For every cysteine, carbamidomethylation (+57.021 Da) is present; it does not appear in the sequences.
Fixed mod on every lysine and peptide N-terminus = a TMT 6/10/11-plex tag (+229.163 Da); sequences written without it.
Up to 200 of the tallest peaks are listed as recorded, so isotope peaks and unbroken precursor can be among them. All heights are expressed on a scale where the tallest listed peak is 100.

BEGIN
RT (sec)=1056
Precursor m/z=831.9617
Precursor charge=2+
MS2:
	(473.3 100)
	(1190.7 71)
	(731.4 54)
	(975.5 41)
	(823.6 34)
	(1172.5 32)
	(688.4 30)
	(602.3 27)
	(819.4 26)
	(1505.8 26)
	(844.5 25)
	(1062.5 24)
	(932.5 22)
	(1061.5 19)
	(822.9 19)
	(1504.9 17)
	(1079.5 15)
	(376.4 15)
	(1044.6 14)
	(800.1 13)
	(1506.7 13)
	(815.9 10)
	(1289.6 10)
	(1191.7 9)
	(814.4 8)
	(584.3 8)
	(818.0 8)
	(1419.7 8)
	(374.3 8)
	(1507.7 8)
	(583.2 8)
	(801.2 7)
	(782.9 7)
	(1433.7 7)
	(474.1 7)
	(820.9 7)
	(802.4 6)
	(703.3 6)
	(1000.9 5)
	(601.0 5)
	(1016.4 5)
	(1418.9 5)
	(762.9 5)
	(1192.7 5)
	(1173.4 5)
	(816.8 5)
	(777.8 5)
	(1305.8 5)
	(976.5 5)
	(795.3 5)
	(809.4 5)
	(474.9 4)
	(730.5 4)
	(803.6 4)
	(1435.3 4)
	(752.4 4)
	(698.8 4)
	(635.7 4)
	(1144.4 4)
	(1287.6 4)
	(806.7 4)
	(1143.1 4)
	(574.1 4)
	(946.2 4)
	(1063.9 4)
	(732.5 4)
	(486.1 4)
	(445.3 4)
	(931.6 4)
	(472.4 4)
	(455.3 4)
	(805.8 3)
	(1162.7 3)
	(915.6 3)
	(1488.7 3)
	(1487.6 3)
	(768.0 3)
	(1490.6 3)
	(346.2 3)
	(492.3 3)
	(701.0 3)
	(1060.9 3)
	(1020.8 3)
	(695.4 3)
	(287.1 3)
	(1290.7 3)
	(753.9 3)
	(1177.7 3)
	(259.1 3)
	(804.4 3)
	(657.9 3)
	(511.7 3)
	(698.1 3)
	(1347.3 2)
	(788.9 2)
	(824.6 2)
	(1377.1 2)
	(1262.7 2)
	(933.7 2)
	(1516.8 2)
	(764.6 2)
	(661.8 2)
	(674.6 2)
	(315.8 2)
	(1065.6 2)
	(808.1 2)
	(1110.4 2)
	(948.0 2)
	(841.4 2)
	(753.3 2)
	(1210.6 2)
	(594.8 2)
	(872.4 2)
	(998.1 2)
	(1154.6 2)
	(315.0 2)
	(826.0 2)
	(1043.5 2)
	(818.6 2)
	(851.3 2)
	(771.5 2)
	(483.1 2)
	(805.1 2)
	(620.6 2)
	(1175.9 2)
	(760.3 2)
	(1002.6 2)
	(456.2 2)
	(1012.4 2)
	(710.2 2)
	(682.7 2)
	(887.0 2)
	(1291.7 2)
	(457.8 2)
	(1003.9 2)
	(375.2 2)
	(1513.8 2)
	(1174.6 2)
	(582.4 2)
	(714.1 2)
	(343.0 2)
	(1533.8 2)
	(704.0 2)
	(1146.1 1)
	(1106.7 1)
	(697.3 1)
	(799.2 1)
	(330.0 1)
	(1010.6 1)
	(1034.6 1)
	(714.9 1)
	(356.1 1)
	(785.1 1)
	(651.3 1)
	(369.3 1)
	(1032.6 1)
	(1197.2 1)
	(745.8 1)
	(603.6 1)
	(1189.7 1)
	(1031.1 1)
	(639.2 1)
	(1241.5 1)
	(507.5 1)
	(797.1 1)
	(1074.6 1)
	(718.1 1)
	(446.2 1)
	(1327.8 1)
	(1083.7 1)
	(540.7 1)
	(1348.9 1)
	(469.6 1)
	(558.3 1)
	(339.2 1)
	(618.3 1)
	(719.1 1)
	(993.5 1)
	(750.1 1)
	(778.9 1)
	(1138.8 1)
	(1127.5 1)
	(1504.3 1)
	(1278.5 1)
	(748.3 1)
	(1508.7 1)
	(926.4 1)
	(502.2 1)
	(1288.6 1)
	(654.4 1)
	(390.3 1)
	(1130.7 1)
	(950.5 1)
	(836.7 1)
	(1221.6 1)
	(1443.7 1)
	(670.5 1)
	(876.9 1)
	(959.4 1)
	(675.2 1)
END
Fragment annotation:
346.2: a2+
374.3: b2+
375.2: b2+ M+1
376.4: y1+
445.3: a3+
473.3: b3+ or y2+
584.3: b4-H2O+ or y3-NH3+
602.3: b4+
688.4: y4+
731.4: b5+
732.5: b5+ M+1
819.4: y5+
822.9: precursor-H2O++
844.5: b6+
915.6: y6-NH3+
932.5: y6+
933.7: y6+ M+1
975.5: b7+
976.5: b7+ M+1
1044.6: y7-NH3+ or b8-H2O+
1061.5: y7+
1062.5: b8+
1172.5: b9-H2O+
1173.4: b9-H2O+ M+1
1190.7: y8+
1191.7: y8+ M+1
1287.6: b10+
1288.6: b10+ M+1
1289.6: y9+
1290.7: y9+ M+1
Peptide call: GSVEEIMSQPK
Match confidence: 0.99
Elemental formula: C66[13C]8H125N15[15N]2O23S; Error: +1.5 ppm; Matched intensity: 52%; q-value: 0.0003; Protein: Testis-expressed protein 2 (TEX2, Q8IWB9); Precursor neutral mass: 1661.909 Da

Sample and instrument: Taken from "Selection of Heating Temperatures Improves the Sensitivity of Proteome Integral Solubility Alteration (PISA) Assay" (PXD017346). Sample from Homo sapiens. The study evaluates how the choice of heating temperatures affects the sensitivity of the proteome integral solubility alteration (PISA) thermal shift assay. Human cell line lysate was treated with a ligand (here 10 mM NAD) or control, heated at selected temperatures (52 and 54 °C), and the soluble fractions were compared by TMT-based quantitative proteomics. The sample: material: cell line lysate. Cleavage enzyme: trypsin. Instrument: Orbitrap Fusion, CID. Low-resolution MS/MS; allow 0.5 m/z on fragment masses.